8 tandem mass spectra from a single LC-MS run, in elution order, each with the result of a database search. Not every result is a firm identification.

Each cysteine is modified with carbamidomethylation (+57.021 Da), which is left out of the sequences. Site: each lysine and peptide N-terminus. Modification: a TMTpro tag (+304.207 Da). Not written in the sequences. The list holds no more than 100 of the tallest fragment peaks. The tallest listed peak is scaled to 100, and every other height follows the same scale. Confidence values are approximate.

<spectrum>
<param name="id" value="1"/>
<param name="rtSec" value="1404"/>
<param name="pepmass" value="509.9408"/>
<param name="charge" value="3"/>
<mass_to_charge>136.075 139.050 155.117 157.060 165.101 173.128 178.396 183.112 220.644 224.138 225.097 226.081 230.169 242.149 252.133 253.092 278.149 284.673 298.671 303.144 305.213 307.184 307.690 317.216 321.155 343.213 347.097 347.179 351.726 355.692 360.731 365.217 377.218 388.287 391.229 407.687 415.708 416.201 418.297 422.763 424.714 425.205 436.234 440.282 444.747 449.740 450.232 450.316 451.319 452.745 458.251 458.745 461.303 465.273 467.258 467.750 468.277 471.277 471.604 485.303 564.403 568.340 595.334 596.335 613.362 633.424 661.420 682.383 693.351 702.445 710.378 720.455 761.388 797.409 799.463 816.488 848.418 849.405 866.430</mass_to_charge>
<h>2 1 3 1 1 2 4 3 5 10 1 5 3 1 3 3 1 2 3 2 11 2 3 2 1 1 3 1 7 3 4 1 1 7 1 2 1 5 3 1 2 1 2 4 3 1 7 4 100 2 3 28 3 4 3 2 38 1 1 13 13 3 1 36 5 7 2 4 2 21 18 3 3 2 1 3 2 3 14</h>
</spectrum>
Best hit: YQNSS(+79.97)LK
ID confidence: confident
Mods: phosphorylation on S5; Mass error: +1.0 ppm; Share of listed intensity explained: 55%; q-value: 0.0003; Taxon: Homo sapiens
Matched peaks: 136.075 is Imm-Y, 305.213 is whole tag, 317.216 is y3-H3PO4^2, 360.731 is y4-H3PO4^2, 440.282 is a1, 451.319 is y1, 468.277 is b1, 564.403 is y2, 568.340 is a2, 596.335 is b2, 633.424 is y3-H3PO4, 682.383 is a3, 693.351 is b3-NH3, 710.378 is b3, 720.455 is y4-H3PO4, 797.409 is b4, 866.430 is b5-H3PO4

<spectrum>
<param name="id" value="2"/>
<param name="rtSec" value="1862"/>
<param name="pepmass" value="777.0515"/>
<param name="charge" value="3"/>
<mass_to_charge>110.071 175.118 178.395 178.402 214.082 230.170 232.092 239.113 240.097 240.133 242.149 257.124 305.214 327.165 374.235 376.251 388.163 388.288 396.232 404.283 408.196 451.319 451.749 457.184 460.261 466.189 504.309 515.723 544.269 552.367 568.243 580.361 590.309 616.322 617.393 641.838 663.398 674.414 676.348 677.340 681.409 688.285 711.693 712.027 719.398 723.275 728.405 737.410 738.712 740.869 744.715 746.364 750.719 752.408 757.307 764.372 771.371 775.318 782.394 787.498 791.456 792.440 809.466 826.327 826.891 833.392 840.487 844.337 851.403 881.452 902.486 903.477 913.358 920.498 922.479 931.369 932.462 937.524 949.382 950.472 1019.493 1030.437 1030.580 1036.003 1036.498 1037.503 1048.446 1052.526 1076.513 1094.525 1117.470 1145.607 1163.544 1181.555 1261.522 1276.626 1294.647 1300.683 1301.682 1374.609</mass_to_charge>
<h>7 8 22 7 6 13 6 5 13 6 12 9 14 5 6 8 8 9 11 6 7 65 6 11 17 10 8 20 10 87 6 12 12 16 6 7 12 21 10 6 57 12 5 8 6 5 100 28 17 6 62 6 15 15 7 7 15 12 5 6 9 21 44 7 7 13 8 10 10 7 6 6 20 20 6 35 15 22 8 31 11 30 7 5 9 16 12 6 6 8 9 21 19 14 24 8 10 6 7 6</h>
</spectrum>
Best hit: S(+79.97)TDSSSVSGSLQQETK
ID confidence: fairly confident
Lower-ranked matches: ST(+79.97)DSSSVSGSLQQETK (doubtful)
Too few site-determining ions to place the modification firmly.
Mods: phosphorylation on S1; Mass error: -0.7 ppm; Share of listed intensity explained: 48%; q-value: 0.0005; Taxon: Homo sapiens
Matched peaks under the best match: 214.082 is int. SGS-H2O, 232.092 is int. SGS, 242.149 is int. LQ, 257.124 is int. QQ, 305.214 is whole tag, 396.232 is y4-H2O^2, 451.319 is y1, 460.261 is y5-H2O^2, 552.367 is y2, 590.309 is b3-H3PO4, 663.398 is y3-H2O, 677.340 is b4-H3PO4, 681.409 is y3, 688.285 is b3, 757.307 is b4-H2O, 764.372 is b5-H3PO4, 771.371 is precursor-NH3^3, 775.318 is b4, 791.456 is y4-H2O, 792.440 is y4-NH3, 809.466 is y4, 844.337 is b5-H2O, 851.403 is b6-H3PO4, 920.498 is y5-NH3, 931.369 is b6-H2O, 937.524 is y5, 949.382 is b6, 950.472 is b7-H3PO4, 1030.437 is b7-H2O, 1037.503 is b8-H3PO4, 1048.446 is b7, 1094.525 is b9-H3PO4, 1117.470 is b8-H2O, 1181.555 is b10-H3PO4, 1261.522 is b10-H2O, 1294.647 is b11-H3PO4, 1374.609 is b11-H2O

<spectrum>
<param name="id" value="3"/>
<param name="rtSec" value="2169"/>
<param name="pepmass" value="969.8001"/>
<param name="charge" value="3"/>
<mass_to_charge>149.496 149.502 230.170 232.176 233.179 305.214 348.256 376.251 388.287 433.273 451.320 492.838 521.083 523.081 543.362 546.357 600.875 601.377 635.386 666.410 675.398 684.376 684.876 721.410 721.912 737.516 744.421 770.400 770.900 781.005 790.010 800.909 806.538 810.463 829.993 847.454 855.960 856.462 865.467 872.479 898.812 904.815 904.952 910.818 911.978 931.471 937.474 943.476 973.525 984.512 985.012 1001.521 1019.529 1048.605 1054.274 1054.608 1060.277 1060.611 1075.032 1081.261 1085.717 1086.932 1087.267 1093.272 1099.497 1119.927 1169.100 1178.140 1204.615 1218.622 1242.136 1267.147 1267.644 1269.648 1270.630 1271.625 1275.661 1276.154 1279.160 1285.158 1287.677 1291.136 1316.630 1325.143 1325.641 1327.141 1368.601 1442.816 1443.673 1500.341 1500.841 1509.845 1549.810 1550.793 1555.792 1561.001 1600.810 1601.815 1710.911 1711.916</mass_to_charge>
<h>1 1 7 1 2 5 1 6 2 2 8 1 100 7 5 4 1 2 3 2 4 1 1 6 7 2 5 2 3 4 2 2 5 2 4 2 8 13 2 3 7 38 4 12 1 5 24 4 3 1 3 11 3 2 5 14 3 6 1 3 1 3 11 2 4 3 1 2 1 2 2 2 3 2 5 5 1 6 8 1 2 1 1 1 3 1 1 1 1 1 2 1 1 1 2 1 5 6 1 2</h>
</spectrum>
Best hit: AGLES(+79.97)GAEPGDGDS(+79.97)DTTKK
ID confidence: confident
Mods: phosphorylation on S5 and phosphorylation on S14; Mass error: +0.5 ppm; Share of listed intensity explained: 26%; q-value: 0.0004; Taxon: Homo sapiens
Matched peaks: 305.214 is whole tag, 348.256 is a1, 376.251 is b1, 433.273 is b2, 451.320 is y1, 492.838 is y3^2, 543.362 is y4^2, 546.357 is b3, 600.875 is y5^2, 601.377 is y5^2 M+1, 635.386 is y6-H3PO4^2, 675.398 is b4, 684.376 is y6^2, 684.876 is y6^2 M+1, 721.410 is y8-H3PO4^2, 721.912 is y8-H3PO4^2 M+1, 744.421 is b5-H3PO4, 770.400 is y8^2, 770.900 is y8^2 M+1, 855.960 is y11-H3PO4^2, 856.462 is y11-H3PO4^2 M+1, 872.479 is b7-H3PO4, 904.952 is y11^2, 984.512 is y14-H3PO4^2, 985.012 is y14-H3PO4^2 M+1, 1001.521 is b8-H3PO4, 1085.717 is y4, 1099.497 is b8, 1270.630 is b11-H3PO4, 1271.625 is b11-H3PO4 M+1, 1368.601 is b11, 1710.911 is y11-H3PO4, 1711.916 is y11-H3PO4 M+1

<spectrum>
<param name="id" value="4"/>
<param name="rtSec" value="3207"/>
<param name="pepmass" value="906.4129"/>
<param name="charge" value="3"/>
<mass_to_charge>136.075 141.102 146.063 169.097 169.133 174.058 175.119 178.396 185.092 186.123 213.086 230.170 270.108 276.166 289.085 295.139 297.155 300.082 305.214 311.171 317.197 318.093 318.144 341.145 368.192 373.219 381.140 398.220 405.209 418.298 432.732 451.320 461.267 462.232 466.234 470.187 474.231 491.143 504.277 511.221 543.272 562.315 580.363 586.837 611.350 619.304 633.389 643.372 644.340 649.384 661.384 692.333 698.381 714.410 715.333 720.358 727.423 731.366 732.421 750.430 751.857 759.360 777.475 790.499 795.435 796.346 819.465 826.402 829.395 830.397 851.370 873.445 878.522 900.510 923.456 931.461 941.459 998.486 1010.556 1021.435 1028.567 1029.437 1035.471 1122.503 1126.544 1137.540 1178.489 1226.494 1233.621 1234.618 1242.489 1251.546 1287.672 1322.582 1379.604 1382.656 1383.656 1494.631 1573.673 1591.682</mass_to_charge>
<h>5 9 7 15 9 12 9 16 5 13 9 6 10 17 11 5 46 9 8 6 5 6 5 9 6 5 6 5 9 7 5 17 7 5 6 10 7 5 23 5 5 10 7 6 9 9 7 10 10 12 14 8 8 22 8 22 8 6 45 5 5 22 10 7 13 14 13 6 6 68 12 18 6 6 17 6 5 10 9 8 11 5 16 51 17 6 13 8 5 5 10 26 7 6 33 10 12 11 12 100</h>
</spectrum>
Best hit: SS(+79.97)TVAPAQPDGAESEWTDVETR
ID confidence: leaning
Lower-ranked matches: S(+79.97)STVAPAQPDGAESEWTDVETR (doubtful); SST(+79.97)VAPAQPDGAESEWTDVETR (doubtful)
Too few site-determining ions to place the modification firmly.
Taxon: Homo sapiens
Matched peaks under the best match: 141.102 is int. AP-CO, 169.097 is int. AP, 175.119 is y1, 185.092 is int. PD-CO, 213.086 is int. PD, 270.108 is int. PDG, 276.166 is y2, 297.155 is int. PAQ, 305.214 is whole tag, 341.145 is int. QPD, 368.192 is int. APAQ, 405.209 is y3, 461.267 is b2-H3PO4, 470.187 is int. PDGAE, 504.277 is y4, 562.315 is b3-H3PO4, 619.304 is y5, 661.384 is b4-H3PO4, 720.358 is y6, 731.366 is a4, 732.421 is b5-H3PO4, 759.360 is b4, 796.346 is y14^2, 830.397 is b5, 851.370 is y15-H2O^2, 900.510 is b7-H3PO4, 998.486 is b7, 1028.567 is b8-H3PO4, 1035.471 is y8, 1122.503 is y9, 1126.544 is b8, 1251.546 is y10, 1322.582 is y11, 1379.604 is y12, 1494.631 is y13, 1573.673 is y14-H2O, 1591.682 is y14

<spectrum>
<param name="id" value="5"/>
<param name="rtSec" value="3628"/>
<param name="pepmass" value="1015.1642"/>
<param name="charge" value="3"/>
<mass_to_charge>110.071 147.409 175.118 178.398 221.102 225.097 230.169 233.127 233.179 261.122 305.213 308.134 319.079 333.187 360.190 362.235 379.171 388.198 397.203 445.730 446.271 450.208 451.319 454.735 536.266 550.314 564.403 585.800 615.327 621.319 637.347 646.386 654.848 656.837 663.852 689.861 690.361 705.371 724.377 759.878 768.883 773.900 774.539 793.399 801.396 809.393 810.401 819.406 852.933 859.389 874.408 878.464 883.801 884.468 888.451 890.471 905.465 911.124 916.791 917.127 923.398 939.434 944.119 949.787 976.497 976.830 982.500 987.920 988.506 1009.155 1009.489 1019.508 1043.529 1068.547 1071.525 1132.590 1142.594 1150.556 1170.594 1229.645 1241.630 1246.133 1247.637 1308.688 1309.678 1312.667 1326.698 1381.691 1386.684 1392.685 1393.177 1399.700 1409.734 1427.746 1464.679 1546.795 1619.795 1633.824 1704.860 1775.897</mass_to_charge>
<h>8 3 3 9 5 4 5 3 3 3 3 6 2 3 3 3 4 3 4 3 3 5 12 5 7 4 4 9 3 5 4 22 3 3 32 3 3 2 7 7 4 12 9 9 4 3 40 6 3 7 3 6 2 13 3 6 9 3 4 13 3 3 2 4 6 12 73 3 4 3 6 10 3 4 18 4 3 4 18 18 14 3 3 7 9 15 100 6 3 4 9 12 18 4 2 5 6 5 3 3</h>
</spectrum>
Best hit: GSTSSSPYVAASHT(+79.97)PPINGSDSILGTR
ID confidence: confident
Mods: phosphorylation on T14; Mass error: +2.9 ppm; Share of listed intensity explained: 70%; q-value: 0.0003; Taxon: Homo sapiens
Matched peaks: 110.071 is Imm-H, 175.118 is y1, 225.097 is int. SH, 233.127 is int. PY-CO, 261.122 is int. PY, 305.213 is whole tag, 319.079 is int. HT(+79.97), 333.187 is y3, 360.190 is int. PYV, 362.235 is b1, 446.271 is y4, 550.314 is b3, 615.327 is y12^2, 637.347 is b4, 646.386 is y6, 654.848 is y13-H2O^2, 663.852 is y13^2, 705.371 is y14-H3PO4^2, 724.377 is b5, 759.878 is b13-H2O^2, 768.883 is b13^2, 773.900 is y15-H3PO4^2, 793.399 is b6-H2O, 810.401 is b14-H3PO4^2, 852.933 is y17-H3PO4^2, 859.389 is b14^2, 905.465 is y9, 982.500 is precursor-H3PO4^3, 1009.155 is precursor-H2O^3, 1009.489 is precursor-NH3^3, 1019.508 is y10, 1043.529 is a8, 1071.525 is b8, 1132.590 is y11, 1142.594 is a9, 1150.556 is b21-H3PO4^2, 1170.594 is b9, 1229.645 is y12, 1241.630 is b10, 1308.688 is y13-H2O, 1309.678 is y13-NH3, 1312.667 is b11, 1326.698 is y13, 1381.691 is b12-H2O, 1399.700 is b12, 1409.734 is y14-H3PO4, 1546.795 is y15-H3PO4, 1619.795 is b14-H3PO4, 1633.824 is y16-H3PO4, 1704.860 is y17-H3PO4, 1775.897 is y18-H3PO4

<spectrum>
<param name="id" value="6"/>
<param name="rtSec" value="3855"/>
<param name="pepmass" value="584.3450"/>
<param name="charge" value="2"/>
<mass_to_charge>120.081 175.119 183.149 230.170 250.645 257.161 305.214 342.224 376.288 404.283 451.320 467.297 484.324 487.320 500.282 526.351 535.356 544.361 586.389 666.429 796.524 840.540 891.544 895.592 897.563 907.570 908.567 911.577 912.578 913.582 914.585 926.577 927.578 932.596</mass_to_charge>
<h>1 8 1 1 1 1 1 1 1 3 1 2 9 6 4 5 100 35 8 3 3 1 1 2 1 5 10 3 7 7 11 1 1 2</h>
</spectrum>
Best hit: VT(+79.97)VPLVR
ID confidence: confident
Mods: phosphorylation on T2; Mass error: +0.5 ppm; Share of listed intensity explained: 59%; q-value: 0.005; Taxon: Homo sapiens
Matched peaks: 175.119 is y1, 257.161 is y2-NH3, 305.214 is whole tag, 376.288 is a1, 404.283 is b1, 467.297 is y4-NH3, 484.324 is y4, 487.320 is b2-H3PO4, 535.356 is precursor-H3PO4^2, 586.389 is b3-H3PO4, 666.429 is y6-H3PO4, 796.524 is b5-H3PO4, 895.592 is b6-H3PO4

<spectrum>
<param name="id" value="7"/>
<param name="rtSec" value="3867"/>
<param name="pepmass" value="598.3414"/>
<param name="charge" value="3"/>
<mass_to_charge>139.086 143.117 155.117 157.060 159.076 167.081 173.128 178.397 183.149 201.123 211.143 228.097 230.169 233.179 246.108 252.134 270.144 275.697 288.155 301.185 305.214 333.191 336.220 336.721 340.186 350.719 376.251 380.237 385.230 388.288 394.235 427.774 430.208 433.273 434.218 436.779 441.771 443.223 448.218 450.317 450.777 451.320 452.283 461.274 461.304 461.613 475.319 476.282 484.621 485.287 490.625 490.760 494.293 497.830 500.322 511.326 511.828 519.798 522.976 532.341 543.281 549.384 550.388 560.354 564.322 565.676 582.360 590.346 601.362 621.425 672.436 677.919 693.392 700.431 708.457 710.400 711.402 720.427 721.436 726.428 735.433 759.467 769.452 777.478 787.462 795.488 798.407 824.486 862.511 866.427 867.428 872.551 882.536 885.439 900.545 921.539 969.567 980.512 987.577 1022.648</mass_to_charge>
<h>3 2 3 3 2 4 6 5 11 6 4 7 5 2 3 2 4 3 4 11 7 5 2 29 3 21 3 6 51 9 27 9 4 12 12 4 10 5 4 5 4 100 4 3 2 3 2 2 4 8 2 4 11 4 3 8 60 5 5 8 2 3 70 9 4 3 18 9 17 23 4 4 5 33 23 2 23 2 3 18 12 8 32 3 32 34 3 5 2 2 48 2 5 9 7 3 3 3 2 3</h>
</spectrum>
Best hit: QVS(+79.97)VSISSAVK
ID confidence: confident
Mods: phosphorylation on S3; Mass error: +1.7 ppm; Share of listed intensity explained: 45%; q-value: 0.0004; Taxon: Homo sapiens
Matched peaks: 159.076 is int. SA, 173.128 is int. SI-CO, 201.123 is int. SI, 228.097 is int. SSA-H2O, 246.108 is int. SSA, 270.144 is int. SIS-H2O, 275.697 is y2^2, 288.155 is int. SIS, 305.214 is whole tag, 433.273 is b1, 451.320 is y1, 532.341 is b2, 550.388 is y2, 565.676 is precursor-H3PO4^3, 601.362 is b3-H3PO4, 621.425 is y3, 700.431 is b4-H3PO4, 708.457 is y4, 777.478 is y5-H2O, 787.462 is b5-H3PO4, 795.488 is y5, 798.407 is b4, 867.428 is b5-H2O, 885.439 is b5, 900.545 is b6-H3PO4, 980.512 is b6-H2O, 987.577 is b7-H3PO4

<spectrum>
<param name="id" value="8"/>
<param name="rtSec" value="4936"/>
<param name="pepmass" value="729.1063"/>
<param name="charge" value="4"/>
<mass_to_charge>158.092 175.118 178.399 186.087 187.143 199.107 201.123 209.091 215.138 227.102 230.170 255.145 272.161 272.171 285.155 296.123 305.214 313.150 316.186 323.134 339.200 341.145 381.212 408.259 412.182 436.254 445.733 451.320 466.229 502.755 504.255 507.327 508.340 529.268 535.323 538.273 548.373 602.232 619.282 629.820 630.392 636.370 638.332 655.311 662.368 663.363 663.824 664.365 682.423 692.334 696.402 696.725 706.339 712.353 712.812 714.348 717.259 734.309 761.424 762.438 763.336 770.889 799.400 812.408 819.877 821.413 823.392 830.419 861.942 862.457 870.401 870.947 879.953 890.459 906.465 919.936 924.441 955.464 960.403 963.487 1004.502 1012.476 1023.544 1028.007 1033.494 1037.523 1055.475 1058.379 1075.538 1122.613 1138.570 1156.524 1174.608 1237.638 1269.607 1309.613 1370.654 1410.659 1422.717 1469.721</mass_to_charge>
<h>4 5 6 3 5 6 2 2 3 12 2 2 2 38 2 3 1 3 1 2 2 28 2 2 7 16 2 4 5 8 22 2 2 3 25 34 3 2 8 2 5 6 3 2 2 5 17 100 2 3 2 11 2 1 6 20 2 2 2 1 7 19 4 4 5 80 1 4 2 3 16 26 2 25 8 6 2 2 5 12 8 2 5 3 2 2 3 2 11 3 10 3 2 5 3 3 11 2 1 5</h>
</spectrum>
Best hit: MVEPENAVTITPLRPEDDYS(+79.97)PR
ID confidence: confident
Mods: phosphorylation on S20; Mass error: +0.3 ppm; Share of listed intensity explained: 75%; Taxon: Homo sapiens
Matched peaks: 158.092 is y1-NH3, 175.118 is y1, 186.087 is int. NA, 187.143 is int. TI-CO, 199.107 is int. TP, 201.123 is int. VT, 209.091 is int. EP-H2O, 215.138 is int. TI, 227.102 is int. EP, 255.145 is y2-NH3, 272.161 is int. AVT, 272.171 is y2, 285.155 is int. NAV, 305.214 is whole tag, 316.186 is int. TIT, 323.134 is int. PEN-H2O, 341.145 is int. PEN, 408.259 is a1, 412.182 is int. PENA, 436.254 is b1, 504.255 is y4-H3PO4, 507.327 is a2, 535.323 is b2, 602.232 is y4, 619.282 is y5-H3PO4, 636.370 is a3, 663.824 is y11-H3PO4^2, 664.365 is b3, 712.812 is y11^2, 714.348 is y12-H3PO4^2, 717.259 is y5, 734.309 is y6-H3PO4, 761.424 is b4, 763.336 is y12^2, 770.889 is y13-H3PO4^2, 819.877 is y13^2, 821.413 is y14-H3PO4^2, 870.401 is y14^2, 870.947 is y15-H3PO4^2, 890.459 is b5, 906.465 is y16-H3PO4^2, 919.936 is y15^2, 960.403 is y8-H3PO4, 963.487 is y17-H3PO4^2, 1004.502 is b6, 1012.476 is y17^2, 1028.007 is y18-H3PO4^2, 1058.379 is y8, 1075.538 is b7, 1174.608 is b8

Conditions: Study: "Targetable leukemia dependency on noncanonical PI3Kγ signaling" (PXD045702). The sample under study is from Homo sapiens. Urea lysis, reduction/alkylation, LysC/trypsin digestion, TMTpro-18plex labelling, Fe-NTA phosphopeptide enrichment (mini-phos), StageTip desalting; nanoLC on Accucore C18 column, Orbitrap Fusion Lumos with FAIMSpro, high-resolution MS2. Experimental condition: extract: phosphopeptide enrichment (Fe-NTA). Enzyme used for proteolysis: trypsin. Fragment spectra were generated by HCD and measured on Orbitrap Fusion Lumos.